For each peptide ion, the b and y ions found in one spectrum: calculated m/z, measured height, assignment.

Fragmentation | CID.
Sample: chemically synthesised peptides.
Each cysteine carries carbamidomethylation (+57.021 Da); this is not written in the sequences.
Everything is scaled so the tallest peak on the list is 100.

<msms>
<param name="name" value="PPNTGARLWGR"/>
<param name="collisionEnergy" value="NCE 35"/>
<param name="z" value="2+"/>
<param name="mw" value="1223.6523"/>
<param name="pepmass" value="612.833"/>
<peaks>
  <p x="175.119" I="4" label="y1"/>
  <p x="195.113" I="5" label="b2"/>
  <p x="232.140" I="15" label="y2"/>
  <p x="309.156" I="7" label="b3"/>
  <p x="344.206" I="5" label="y5(2+)"/>
  <p x="404.227" I="2" label="b8(2+)"/>
  <p x="408.235" I="3" label="y7(2+)"/>
  <p x="410.203" I="11" label="b4"/>
  <p x="418.220" I="11" label="y3"/>
  <p x="458.759" I="8" label="y8(2+)"/>
  <p x="467.225" I="4" label="b5"/>
  <p x="497.267" I="11" label="b9(2+)"/>
  <p x="515.781" I="38" label="y9(2+)"/>
  <p x="525.778" I="24" label="b10(2+)"/>
  <p x="531.304" I="22" label="y4"/>
  <p x="538.262" I="9" label="b6"/>
  <p x="564.307" I="100" label="y10(2+)"/>
  <p x="687.405" I="6" label="y5"/>
  <p x="694.363" I="11" label="b7"/>
  <p x="758.442" I="4" label="y6"/>
  <p x="807.447" I="7" label="b8"/>
  <p x="815.464" I="7" label="y7"/>
  <p x="916.511" I="7" label="y8"/>
  <p x="993.526" I="6" label="b9"/>
  <p x="1030.554" I="4" label="y9"/>
  <p x="1050.548" I="23" label="b10"/>
  <p x="1127.607" I="3" label="y10"/>
</peaks>
</msms>

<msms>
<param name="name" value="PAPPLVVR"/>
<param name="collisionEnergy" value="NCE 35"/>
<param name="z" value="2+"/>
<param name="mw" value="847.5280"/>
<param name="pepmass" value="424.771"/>
<peaks>
  <p x="169.097" I="4" label="b2"/>
  <p x="175.119" I="1" label="y1"/>
  <p x="243.674" I="1" label="y4(2+)"/>
  <p x="266.150" I="1" label="b3"/>
  <p x="274.187" I="1" label="y2"/>
  <p x="292.200" I="1" label="y5(2+)"/>
  <p x="340.726" I="100" label="y6(2+)"/>
  <p x="363.203" I="1" label="b4"/>
  <p x="373.256" I="1" label="y3"/>
  <p x="376.245" I="1" label="y7(2+)"/>
  <p x="476.287" I="1" label="b5"/>
  <p x="486.340" I="1" label="y4"/>
  <p x="575.355" I="1" label="b6"/>
  <p x="583.393" I="3" label="y5"/>
  <p x="674.424" I="1" label="b7"/>
  <p x="680.445" I="16" label="y6"/>
  <p x="751.482" I="1" label="y7"/>
</peaks>
</msms>

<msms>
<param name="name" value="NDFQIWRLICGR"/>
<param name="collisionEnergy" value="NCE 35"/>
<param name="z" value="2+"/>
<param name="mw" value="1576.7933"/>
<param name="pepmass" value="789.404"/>
<peaks>
  <p x="230.077" I="1" label="b2"/>
  <p x="232.140" I="1" label="y2"/>
  <p x="377.146" I="2" label="b3"/>
  <p x="387.724" I="1" label="y6(2+)"/>
  <p x="392.171" I="2" label="y3"/>
  <p x="480.738" I="1" label="b7(2+)"/>
  <p x="480.763" I="1" label="y7(2+)"/>
  <p x="505.204" I="3" label="b4"/>
  <p x="505.255" I="3" label="y4"/>
  <p x="537.280" I="1" label="b8(2+)"/>
  <p x="537.305" I="1" label="y8(2+)"/>
  <p x="601.335" I="2" label="y9(2+)"/>
  <p x="618.288" I="5" label="b5"/>
  <p x="618.339" I="5" label="y5"/>
  <p x="673.837" I="1" label="b10(2+)"/>
  <p x="674.869" I="100" label="y10(2+)"/>
  <p x="702.348" I="1" label="b11(2+)"/>
  <p x="732.382" I="2" label="y11(2+)"/>
  <p x="774.440" I="1" label="y6"/>
  <p x="804.367" I="1" label="b6"/>
  <p x="960.469" I="2" label="b7"/>
  <p x="960.520" I="2" label="y7"/>
  <p x="1073.553" I="1" label="b8"/>
  <p x="1073.604" I="1" label="y8"/>
  <p x="1186.637" I="3" label="b9"/>
  <p x="1201.662" I="1" label="y9"/>
  <p x="1346.667" I="1" label="b10"/>
  <p x="1348.731" I="1" label="y10"/>
  <p x="1403.689" I="1" label="b11"/>
</peaks>
</msms>

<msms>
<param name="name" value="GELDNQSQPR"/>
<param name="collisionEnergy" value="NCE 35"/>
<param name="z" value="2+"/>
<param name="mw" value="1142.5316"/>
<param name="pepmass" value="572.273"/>
<peaks>
  <p x="175.119" I="4" label="y1"/>
  <p x="187.071" I="3" label="b2"/>
  <p x="272.172" I="100" label="y2"/>
  <p x="300.155" I="4" label="b3"/>
  <p x="365.186" I="1" label="y6(2+)"/>
  <p x="400.230" I="17" label="y3"/>
  <p x="415.182" I="5" label="b4"/>
  <p x="422.699" I="1" label="y7(2+)"/>
  <p x="479.241" I="49" label="y8(2+)"/>
  <p x="487.262" I="27" label="y4"/>
  <p x="529.225" I="4" label="b5"/>
  <p x="543.762" I="1" label="y9(2+)"/>
  <p x="615.321" I="9" label="y5"/>
  <p x="657.284" I="11" label="b6"/>
  <p x="729.364" I="14" label="y6"/>
  <p x="744.316" I="5" label="b7"/>
  <p x="844.391" I="21" label="y7"/>
  <p x="872.374" I="69" label="b8"/>
  <p x="957.475" I="5" label="y8"/>
  <p x="969.427" I="1" label="b9"/>
</peaks>
</msms>

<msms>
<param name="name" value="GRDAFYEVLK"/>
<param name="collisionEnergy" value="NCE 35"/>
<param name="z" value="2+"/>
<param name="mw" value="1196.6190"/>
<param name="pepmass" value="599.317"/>
<peaks>
  <p x="214.130" I="2" label="b2"/>
  <p x="260.197" I="31" label="y2"/>
  <p x="274.135" I="1" label="b5(2+)"/>
  <p x="326.189" I="1" label="y5(2+)"/>
  <p x="329.157" I="6" label="b3"/>
  <p x="355.666" I="1" label="b6(2+)"/>
  <p x="359.265" I="17" label="y3"/>
  <p x="399.723" I="1" label="y6(2+)"/>
  <p x="400.194" I="1" label="b4"/>
  <p x="420.188" I="9" label="b7(2+)"/>
  <p x="435.242" I="1" label="y7(2+)"/>
  <p x="469.722" I="13" label="b8(2+)"/>
  <p x="488.308" I="7" label="y4"/>
  <p x="492.755" I="1" label="y8(2+)"/>
  <p x="526.264" I="2" label="b9(2+)"/>
  <p x="547.262" I="8" label="b5"/>
  <p x="570.806" I="1" label="y9(2+)"/>
  <p x="651.371" I="7" label="y5"/>
  <p x="710.326" I="11" label="b6"/>
  <p x="798.440" I="5" label="y6"/>
  <p x="839.368" I="82" label="b7"/>
  <p x="869.477" I="11" label="y7"/>
  <p x="938.437" I="100" label="b8"/>
  <p x="984.504" I="11" label="y8"/>
  <p x="1051.521" I="75" label="b9"/>
</peaks>
</msms>

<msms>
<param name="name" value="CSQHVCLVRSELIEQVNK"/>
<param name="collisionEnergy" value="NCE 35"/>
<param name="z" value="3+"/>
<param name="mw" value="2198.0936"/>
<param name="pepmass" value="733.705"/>
<peaks>
  <p x="248.070" I="2" label="b2"/>
  <p x="257.097" I="1" label="b4(2+)"/>
  <p x="261.156" I="14" label="y2"/>
  <p x="309.166" I="1" label="y5(2+)"/>
  <p x="360.224" I="7" label="y3"/>
  <p x="376.129" I="14" label="b3"/>
  <p x="386.647" I="4" label="b6(2+)"/>
  <p x="422.250" I="4" label="y7(2+)"/>
  <p x="443.189" I="2" label="b7(2+)"/>
  <p x="488.283" I="20" label="y4"/>
  <p x="513.187" I="14" label="b4"/>
  <p x="530.288" I="6" label="y9(2+)"/>
  <p x="570.774" I="11" label="b9(2+)"/>
  <p x="608.338" I="30" label="y10(2+)"/>
  <p x="612.256" I="28" label="b5"/>
  <p x="614.290" I="11" label="b10(2+)"/>
  <p x="617.325" I="26" label="y5"/>
  <p x="657.872" I="14" label="y11(2+)"/>
  <p x="678.811" I="25" label="b11(2+)"/>
  <p x="714.414" I="47" label="y12(2+)"/>
  <p x="772.286" I="8" label="b6"/>
  <p x="791.895" I="15" label="b13(2+)"/>
  <p x="794.430" I="74" label="y13(2+)"/>
  <p x="843.493" I="51" label="y7"/>
  <p x="843.964" I="51" label="y14(2+)"/>
  <p x="856.416" I="41" label="b14(2+)"/>
  <p x="885.371" I="8" label="b7"/>
  <p x="912.493" I="100" label="y15(2+)"/>
  <p x="920.446" I="61" label="b15(2+)"/>
  <p x="969.980" I="48" label="b16(2+)"/>
  <p x="972.536" I="5" label="y8"/>
  <p x="976.523" I="18" label="y16(2+)"/>
  <p x="984.439" I="7" label="b8"/>
  <p x="1027.001" I="38" label="b17(2+)"/>
  <p x="1059.568" I="12" label="y9"/>
  <p x="1140.540" I="4" label="b9"/>
  <p x="1215.669" I="1" label="y10"/>
  <p x="1227.572" I="3" label="b10"/>
  <p x="1356.615" I="1" label="b11"/>
  <p x="1427.822" I="1" label="y12"/>
  <p x="1469.699" I="2" label="b12"/>
  <p x="1582.783" I="2" label="b13"/>
  <p x="1711.825" I="1" label="b14"/>
</peaks>
</msms>

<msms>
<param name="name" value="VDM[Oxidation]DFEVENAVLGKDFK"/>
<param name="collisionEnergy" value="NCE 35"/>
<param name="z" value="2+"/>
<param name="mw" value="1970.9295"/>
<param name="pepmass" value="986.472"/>
<peaks>
  <p x="294.181" I="16" label="y2"/>
  <p x="362.138" I="3" label="b3"/>
  <p x="409.208" I="16" label="y3"/>
  <p x="439.261" I="1" label="y8(2+)"/>
  <p x="477.165" I="8" label="b4"/>
  <p x="496.282" I="1" label="y9(2+)"/>
  <p x="537.303" I="6" label="y4"/>
  <p x="594.325" I="48" label="y5"/>
  <p x="610.338" I="2" label="y11(2+)"/>
  <p x="624.233" I="6" label="b5"/>
  <p x="674.859" I="2" label="y12(2+)"/>
  <p x="707.409" I="58" label="y6"/>
  <p x="748.393" I="37" label="y13(2+)"/>
  <p x="753.276" I="17" label="b6"/>
  <p x="782.372" I="1" label="b14(2+)"/>
  <p x="805.907" I="6" label="y14(2+)"/>
  <p x="806.477" I="31" label="y7"/>
  <p x="839.885" I="5" label="b15(2+)"/>
  <p x="852.344" I="13" label="b7"/>
  <p x="877.514" I="20" label="y8"/>
  <p x="879.424" I="100" label="y15(2+)"/>
  <p x="936.938" I="14" label="y16(2+)"/>
  <p x="981.387" I="1" label="b8"/>
  <p x="991.557" I="17" label="y9"/>
  <p x="1095.430" I="3" label="b9"/>
  <p x="1120.600" I="70" label="y10"/>
  <p x="1166.467" I="21" label="b10"/>
  <p x="1219.668" I="60" label="y11"/>
  <p x="1265.535" I="15" label="b11"/>
  <p x="1348.711" I="37" label="y12"/>
  <p x="1378.620" I="9" label="b12"/>
  <p x="1435.641" I="2" label="b13"/>
  <p x="1495.779" I="21" label="y13"/>
  <p x="1563.736" I="3" label="b14"/>
  <p x="1610.806" I="7" label="y14"/>
  <p x="1678.763" I="47" label="b15"/>
  <p x="1757.841" I="1" label="y15"/>
  <p x="1825.831" I="4" label="b16"/>
  <p x="1872.868" I="1" label="y16"/>
</peaks>
</msms>

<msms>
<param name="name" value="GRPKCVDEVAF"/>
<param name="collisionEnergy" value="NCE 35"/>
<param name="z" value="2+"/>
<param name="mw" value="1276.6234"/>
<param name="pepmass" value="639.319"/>
<peaks>
  <p x="214.130" I="9" label="b2"/>
  <p x="237.123" I="5" label="y2"/>
  <p x="300.158" I="2" label="b5(2+)"/>
  <p x="311.183" I="1" label="b3"/>
  <p x="336.192" I="1" label="y3"/>
  <p x="349.692" I="3" label="b6(2+)"/>
  <p x="407.205" I="9" label="b7(2+)"/>
  <p x="439.278" I="9" label="b4"/>
  <p x="465.234" I="6" label="y4"/>
  <p x="471.727" I="10" label="b8(2+)"/>
  <p x="484.231" I="2" label="y8(2+)"/>
  <p x="521.261" I="50" label="b9(2+)"/>
  <p x="556.779" I="100" label="b10(2+)"/>
  <p x="580.261" I="6" label="y5"/>
  <p x="599.308" I="7" label="b5"/>
  <p x="679.330" I="1" label="y6"/>
  <p x="698.377" I="13" label="b6"/>
  <p x="813.404" I="15" label="b7"/>
  <p x="839.360" I="1" label="y7"/>
  <p x="942.446" I="10" label="b8"/>
  <p x="967.455" I="1" label="y8"/>
  <p x="1041.515" I="12" label="b9"/>
  <p x="1064.508" I="5" label="y9"/>
  <p x="1112.552" I="4" label="b10"/>
</peaks>
</msms>

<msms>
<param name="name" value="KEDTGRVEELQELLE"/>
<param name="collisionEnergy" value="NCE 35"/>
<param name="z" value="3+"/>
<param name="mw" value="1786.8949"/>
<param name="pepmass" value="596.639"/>
<peaks>
  <p x="258.145" I="1" label="b2"/>
  <p x="261.145" I="7" label="y2"/>
  <p x="344.175" I="1" label="b6(2+)"/>
  <p x="373.172" I="1" label="b3"/>
  <p x="374.229" I="1" label="y3"/>
  <p x="393.709" I="1" label="b7(2+)"/>
  <p x="458.230" I="1" label="b8(2+)"/>
  <p x="474.219" I="1" label="b4"/>
  <p x="503.271" I="2" label="y4"/>
  <p x="522.751" I="1" label="b9(2+)"/>
  <p x="531.241" I="1" label="b5"/>
  <p x="579.293" I="2" label="b10(2+)"/>
  <p x="629.338" I="1" label="y10(2+)"/>
  <p x="631.330" I="1" label="y5"/>
  <p x="643.323" I="4" label="b11(2+)"/>
  <p x="687.342" I="1" label="b6"/>
  <p x="707.844" I="23" label="b12(2+)"/>
  <p x="708.372" I="23" label="y12(2+)"/>
  <p x="744.414" I="1" label="y6"/>
  <p x="764.386" I="100" label="b13(2+)"/>
  <p x="786.410" I="1" label="b7"/>
  <p x="820.928" I="77" label="b14(2+)"/>
  <p x="830.407" I="1" label="y14(2+)"/>
  <p x="873.456" I="1" label="y7"/>
  <p x="915.453" I="1" label="b8"/>
  <p x="1044.496" I="1" label="b9"/>
  <p x="1101.567" I="1" label="y9"/>
  <p x="1157.580" I="1" label="b10"/>
  <p x="1285.638" I="1" label="b11"/>
</peaks>
</msms>

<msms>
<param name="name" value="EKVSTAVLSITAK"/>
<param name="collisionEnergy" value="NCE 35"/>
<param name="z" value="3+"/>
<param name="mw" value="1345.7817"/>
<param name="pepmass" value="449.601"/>
<peaks>
  <p x="147.113" I="10" label="y1"/>
  <p x="160.102" I="1" label="y3(2+)"/>
  <p x="218.150" I="5" label="y2"/>
  <p x="258.145" I="4" label="b2"/>
  <p x="260.160" I="11" label="y5(2+)"/>
  <p x="308.669" I="7" label="b6(2+)"/>
  <p x="316.703" I="53" label="y6(2+)"/>
  <p x="319.198" I="13" label="y3"/>
  <p x="357.213" I="8" label="b3"/>
  <p x="358.203" I="27" label="b7(2+)"/>
  <p x="366.237" I="43" label="y7(2+)"/>
  <p x="401.755" I="10" label="y8(2+)"/>
  <p x="414.745" I="50" label="b8(2+)"/>
  <p x="432.282" I="51" label="y4"/>
  <p x="458.261" I="5" label="b9(2+)"/>
  <p x="519.314" I="100" label="y5"/>
  <p x="565.327" I="7" label="b11(2+)"/>
  <p x="600.845" I="41" label="b12(2+)"/>
  <p x="609.377" I="6" label="y12(2+)"/>
  <p x="616.330" I="27" label="b6"/>
  <p x="632.398" I="88" label="y6"/>
  <p x="715.398" I="23" label="b7"/>
  <p x="731.466" I="16" label="y7"/>
  <p x="802.503" I="2" label="y8"/>
  <p x="828.483" I="2" label="b8"/>
</peaks>
</msms>

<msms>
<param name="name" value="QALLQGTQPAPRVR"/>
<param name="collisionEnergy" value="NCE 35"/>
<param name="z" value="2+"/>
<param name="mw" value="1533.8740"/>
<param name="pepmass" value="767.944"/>
<peaks>
  <p x="274.187" I="20" label="y2"/>
  <p x="313.187" I="33" label="b3"/>
  <p x="412.248" I="14" label="y7(2+)"/>
  <p x="426.271" I="13" label="b4"/>
  <p x="430.288" I="12" label="y3"/>
  <p x="462.772" I="7" label="y8(2+)"/>
  <p x="491.283" I="18" label="y9(2+)"/>
  <p x="527.341" I="48" label="y4"/>
  <p x="554.330" I="32" label="b5"/>
  <p x="555.312" I="25" label="y10(2+)"/>
  <p x="598.378" I="7" label="y5"/>
  <p x="611.351" I="36" label="b6"/>
  <p x="611.854" I="36" label="y11(2+)"/>
  <p x="631.354" I="40" label="b12(2+)"/>
  <p x="668.396" I="55" label="y12(2+)"/>
  <p x="680.888" I="42" label="b13(2+)"/>
  <p x="695.431" I="100" label="y6"/>
  <p x="712.399" I="10" label="b7"/>
  <p x="823.490" I="33" label="y7"/>
  <p x="840.457" I="8" label="b8"/>
  <p x="924.537" I="17" label="y8"/>
  <p x="981.559" I="40" label="y9"/>
  <p x="1008.547" I="4" label="b10"/>
  <p x="1105.600" I="4" label="b11"/>
  <p x="1109.617" I="29" label="y10"/>
  <p x="1222.702" I="22" label="y11"/>
  <p x="1261.701" I="15" label="b12"/>
  <p x="1335.786" I="4" label="y12"/>
  <p x="1360.770" I="42" label="b13"/>
  <p x="1406.823" I="11" label="y13"/>
</peaks>
</msms>

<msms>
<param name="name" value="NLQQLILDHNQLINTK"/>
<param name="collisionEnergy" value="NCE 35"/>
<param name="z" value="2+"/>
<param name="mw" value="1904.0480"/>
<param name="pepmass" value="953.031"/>
<peaks>
  <p x="356.193" I="12" label="b3"/>
  <p x="362.203" I="30" label="y3"/>
  <p x="475.287" I="20" label="y4"/>
  <p x="484.251" I="13" label="b4"/>
  <p x="484.270" I="13" label="y8(2+)"/>
  <p x="538.298" I="1" label="b9(2+)"/>
  <p x="588.372" I="14" label="y5"/>
  <p x="595.320" I="2" label="b10(2+)"/>
  <p x="597.336" I="22" label="b5"/>
  <p x="598.325" I="14" label="y10(2+)"/>
  <p x="659.349" I="13" label="b11(2+)"/>
  <p x="710.420" I="25" label="b6"/>
  <p x="711.409" I="14" label="y12(2+)"/>
  <p x="716.430" I="19" label="y6"/>
  <p x="775.438" I="11" label="y13(2+)"/>
  <p x="823.504" I="12" label="b7"/>
  <p x="829.455" I="6" label="b14(2+)"/>
  <p x="830.473" I="48" label="y7"/>
  <p x="879.979" I="11" label="b15(2+)"/>
  <p x="896.010" I="6" label="y15(2+)"/>
  <p x="938.531" I="10" label="b8"/>
  <p x="967.532" I="57" label="y8"/>
  <p x="1075.589" I="18" label="b9"/>
  <p x="1082.559" I="79" label="y9"/>
  <p x="1189.632" I="9" label="b10"/>
  <p x="1195.643" I="100" label="y10"/>
  <p x="1308.727" I="47" label="y11"/>
  <p x="1317.691" I="22" label="b11"/>
  <p x="1421.811" I="23" label="y12"/>
  <p x="1430.775" I="31" label="b12"/>
  <p x="1543.859" I="59" label="b13"/>
  <p x="1549.870" I="9" label="y13"/>
  <p x="1657.902" I="10" label="b14"/>
  <p x="1677.928" I="2" label="y14"/>
  <p x="1758.950" I="2" label="b15"/>
</peaks>
</msms>

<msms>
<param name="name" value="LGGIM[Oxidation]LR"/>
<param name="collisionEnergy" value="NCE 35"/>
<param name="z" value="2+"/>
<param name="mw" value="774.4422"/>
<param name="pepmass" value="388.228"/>
<peaks>
  <p x="171.113" I="35" label="b2"/>
  <p x="175.119" I="7" label="y1"/>
  <p x="228.134" I="12" label="b3"/>
  <p x="274.665" I="3" label="y4(2+)"/>
  <p x="288.203" I="14" label="y2"/>
  <p x="303.176" I="19" label="y5(2+)"/>
  <p x="331.686" I="13" label="y6(2+)"/>
  <p x="341.218" I="11" label="b4"/>
  <p x="435.238" I="62" label="y3"/>
  <p x="488.254" I="5" label="b5"/>
  <p x="548.323" I="10" label="y4"/>
  <p x="601.338" I="4" label="b6"/>
  <p x="605.344" I="97" label="y5"/>
  <p x="662.365" I="100" label="y6"/>
</peaks>
</msms>